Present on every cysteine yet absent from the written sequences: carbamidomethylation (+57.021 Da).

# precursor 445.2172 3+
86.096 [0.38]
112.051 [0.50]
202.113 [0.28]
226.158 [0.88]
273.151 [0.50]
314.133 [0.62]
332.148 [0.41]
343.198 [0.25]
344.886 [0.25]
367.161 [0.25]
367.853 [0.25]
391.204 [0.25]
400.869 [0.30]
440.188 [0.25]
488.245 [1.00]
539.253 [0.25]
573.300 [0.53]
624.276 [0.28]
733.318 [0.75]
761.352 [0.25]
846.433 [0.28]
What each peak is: y4 488.245, y6 +CL 761.352, b3 +HGH 332.148, b5 +LQ 573.300, b6 +C 733.318, b6(2+) 367.161, b3-H2O 314.133, imm(L/I) 86.096
Putative peptide: HGHLQCLPKED (prob. 90%)
Elemental formula: C56H88N18O18S; Monoisotopic mass: 1332.6245 Da; Mass error: +4.0 ppm; Matched intensity: 48%; Cleavages seen: 4 of 10; Protein: Nickel-responsive regulator (nikR, P0A6Z8); Position in protein: 123-133; Protein's organism: Escherichia coli; Order not shown by the fragments: H1-H3, L4-Q5, P8-D11

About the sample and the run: Sample: Escherichia coli. Recorded for this sample: extract: phosphopeptide enrichment. The protein sample was treated with trypsin for digestion. Instrument: TripleTOF 5600.